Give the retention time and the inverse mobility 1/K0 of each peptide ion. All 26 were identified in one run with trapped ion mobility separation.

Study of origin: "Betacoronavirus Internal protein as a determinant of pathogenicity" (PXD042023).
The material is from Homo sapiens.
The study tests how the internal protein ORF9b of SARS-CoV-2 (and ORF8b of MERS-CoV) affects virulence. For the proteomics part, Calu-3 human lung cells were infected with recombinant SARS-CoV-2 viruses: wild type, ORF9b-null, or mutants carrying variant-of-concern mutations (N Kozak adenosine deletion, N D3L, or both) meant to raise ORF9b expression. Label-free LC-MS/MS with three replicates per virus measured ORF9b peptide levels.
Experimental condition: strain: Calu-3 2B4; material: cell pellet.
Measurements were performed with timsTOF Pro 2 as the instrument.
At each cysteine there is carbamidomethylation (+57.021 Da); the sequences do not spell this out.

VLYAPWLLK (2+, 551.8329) RT 45.5 min; 1/K0 = 0.879
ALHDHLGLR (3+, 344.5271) RT 13.6 min; 1/K0 = 0.725
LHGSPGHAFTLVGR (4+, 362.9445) RT 20.7 min; 1/K0 = 0.769
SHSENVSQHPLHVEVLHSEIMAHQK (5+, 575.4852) RT 22.9 min; 1/K0 = 0.883
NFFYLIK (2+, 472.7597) RT 42.9 min; 1/K0 = 0.814
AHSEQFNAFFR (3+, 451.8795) RT 29.5 min; 1/K0 = 0.797
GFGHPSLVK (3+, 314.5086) RT 16.9 min; 1/K0 = 0.725
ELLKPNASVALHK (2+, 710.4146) RT 22.0 min; 1/K0 = 0.985
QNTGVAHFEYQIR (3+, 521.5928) RT 26.7 min; 1/K0 = 0.836
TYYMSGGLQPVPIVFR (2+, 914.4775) RT 47.3 min; 1/K0 = 1.142
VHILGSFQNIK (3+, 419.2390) RT 30.1 min; 1/K0 = 0.725
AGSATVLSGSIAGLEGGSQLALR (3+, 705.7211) RT 45.3 min; 1/K0 = 1.026
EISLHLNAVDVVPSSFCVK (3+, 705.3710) RT 45.9 min; 1/K0 = 1.011
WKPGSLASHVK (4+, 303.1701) RT 15.5 min; 1/K0 = 0.709
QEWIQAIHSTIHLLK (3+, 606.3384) RT 41.4 min; 1/K0 = 0.903
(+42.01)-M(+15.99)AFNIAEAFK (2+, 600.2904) RT 46.0 min; 1/K0 = 0.925
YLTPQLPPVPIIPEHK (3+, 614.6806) RT 44.6 min; 1/K0 = 0.827
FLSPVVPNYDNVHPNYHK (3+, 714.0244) RT 32.9 min; 1/K0 = 0.902
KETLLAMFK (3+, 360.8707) RT 34.8 min; 1/K0 = 0.726
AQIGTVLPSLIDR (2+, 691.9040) RT 43.3 min; 1/K0 = 1.006
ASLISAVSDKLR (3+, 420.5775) RT 34.7 min; 1/K0 = 0.776
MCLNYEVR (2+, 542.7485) RT 27.0 min; 1/K0 = 0.895
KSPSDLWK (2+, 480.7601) RT 17.9 min; 1/K0 = 0.816
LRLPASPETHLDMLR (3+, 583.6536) RT 35.8 min; 1/K0 = 0.895
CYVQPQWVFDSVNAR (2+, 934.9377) RT 43.3 min; 1/K0 = 1.139
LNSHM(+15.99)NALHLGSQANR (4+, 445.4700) RT 14.2 min; 1/K0 = 0.773